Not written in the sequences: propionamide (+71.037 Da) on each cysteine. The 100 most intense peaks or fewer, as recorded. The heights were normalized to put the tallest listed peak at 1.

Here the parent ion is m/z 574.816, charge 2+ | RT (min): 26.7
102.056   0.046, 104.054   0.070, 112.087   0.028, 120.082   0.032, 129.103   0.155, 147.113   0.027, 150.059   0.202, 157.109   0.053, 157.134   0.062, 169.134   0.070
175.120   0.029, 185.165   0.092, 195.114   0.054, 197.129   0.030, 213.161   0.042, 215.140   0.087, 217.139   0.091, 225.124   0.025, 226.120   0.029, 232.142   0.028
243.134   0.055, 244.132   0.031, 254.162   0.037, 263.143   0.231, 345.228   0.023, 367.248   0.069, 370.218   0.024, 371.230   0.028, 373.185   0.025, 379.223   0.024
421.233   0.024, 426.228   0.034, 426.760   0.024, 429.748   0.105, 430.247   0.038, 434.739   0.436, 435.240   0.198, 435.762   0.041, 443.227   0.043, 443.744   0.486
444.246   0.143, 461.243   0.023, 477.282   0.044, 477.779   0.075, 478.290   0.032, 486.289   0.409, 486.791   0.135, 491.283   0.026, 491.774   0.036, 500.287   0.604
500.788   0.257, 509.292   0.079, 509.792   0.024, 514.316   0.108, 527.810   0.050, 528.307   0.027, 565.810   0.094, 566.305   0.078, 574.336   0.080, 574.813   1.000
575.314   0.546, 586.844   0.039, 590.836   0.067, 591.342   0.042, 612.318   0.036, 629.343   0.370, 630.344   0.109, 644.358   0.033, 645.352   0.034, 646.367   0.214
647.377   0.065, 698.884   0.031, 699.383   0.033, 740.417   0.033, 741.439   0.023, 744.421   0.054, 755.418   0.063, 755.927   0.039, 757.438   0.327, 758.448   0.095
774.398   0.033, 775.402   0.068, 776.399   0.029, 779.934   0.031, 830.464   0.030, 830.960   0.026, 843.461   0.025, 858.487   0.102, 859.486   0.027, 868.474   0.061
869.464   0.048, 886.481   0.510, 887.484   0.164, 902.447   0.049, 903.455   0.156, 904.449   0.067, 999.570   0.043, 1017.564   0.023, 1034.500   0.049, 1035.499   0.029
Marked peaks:
102.06 Imm-E
104.05 Imm-M
112.09 Imm-R-NH3
120.08 Imm-F
150.06 y1
215.14 EL-CO internal
225.12 EL-H2O internal
243.13 EL internal
244.13 DK internal
254.16 b2
263.14 y2
367.25 b3
370.22 b6-H2O++
371.23 KEL internal
379.22 b6++
434.74 b7-H2O++
435.24 b7-H2O++ 13C
443.74 b7++
444.25 b7++ 13C
491.28 b8-H2O++
491.77 b8-NH3++
500.29 b8++
500.79 b8++ 13C
514.32 b4
565.81 precursor-H2O++
574.81 precursor++
575.31 precursor++ 13C
612.32 b5-NH3
629.34 b5
630.34 b5 13C
740.42 b6-NH3
757.44 b6
858.49 a7
859.49 a7 13C
868.47 b7-H2O
869.46 b7-NH3
886.48 b7
887.48 b7 13C
999.57 b8
Likeliest peptide: RPLFDKELM (prob. 99%)
Modifications: none
Elemental formula: C52H85N13O14S
Intensity explained: 65%
Backbone bonds with an ion: 7 of 8
Precursor neutral mass: 1147.617 Da
Residues whose order the peaks leave open: R1-P2

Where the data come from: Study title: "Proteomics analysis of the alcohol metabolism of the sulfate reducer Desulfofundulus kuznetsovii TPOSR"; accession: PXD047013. Species: Desulfofundulus sp. TPOSR. Protease used: trypsin. These are HCD spectra acquired on Orbitrap Exploris 480.